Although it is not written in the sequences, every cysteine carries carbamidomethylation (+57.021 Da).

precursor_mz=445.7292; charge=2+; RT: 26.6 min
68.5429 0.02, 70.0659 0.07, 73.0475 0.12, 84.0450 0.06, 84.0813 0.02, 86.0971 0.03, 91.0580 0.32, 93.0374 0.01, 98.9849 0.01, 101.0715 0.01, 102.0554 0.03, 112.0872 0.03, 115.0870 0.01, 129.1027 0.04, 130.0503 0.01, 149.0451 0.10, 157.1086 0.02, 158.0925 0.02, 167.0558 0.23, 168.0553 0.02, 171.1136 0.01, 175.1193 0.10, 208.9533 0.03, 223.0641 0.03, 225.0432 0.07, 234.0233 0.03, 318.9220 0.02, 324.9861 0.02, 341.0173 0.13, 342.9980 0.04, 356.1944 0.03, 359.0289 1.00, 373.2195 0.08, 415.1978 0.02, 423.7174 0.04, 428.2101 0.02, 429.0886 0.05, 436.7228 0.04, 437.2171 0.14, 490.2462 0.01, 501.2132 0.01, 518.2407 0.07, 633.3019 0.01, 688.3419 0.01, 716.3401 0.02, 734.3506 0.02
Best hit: RTMEPTR
Match confidence: firm
Chemical formula: C35H63N13O12S
Calculated monoisotopic mass: 889.4440 Da
Share of listed intensity explained: 24%
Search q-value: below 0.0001
Neutral mass: 889.444 Da
Stretches of unproven order: M3-E4, P5-T6
Peak labels: prec-NH3++ 437.2171, y1+ 175.1193, y3+ 373.2195, b4+ 518.2407, imm(P) 70.0659, imm(E-H2O) 84.0450, prec-H2O++ 436.7228, imm(E) 102.0554, y3-NH3+ 356.1944, imm(R-NH3) 112.0872, y1-H2O+ 157.1086, y1-NH3+ 158.0925, y6+ 734.3506, b6+ 716.3401, y5+ 633.3019, a4+ 490.2462, b4-NH3+ 501.2132, a6+ 688.3419

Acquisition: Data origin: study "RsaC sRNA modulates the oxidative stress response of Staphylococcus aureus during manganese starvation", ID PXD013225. The origin of the sample is Staphylococcus aureus. Sample details: material: cytoplasmic proteins; method: label-free nanoLC-MS/MS. Digestion protease: trypsin.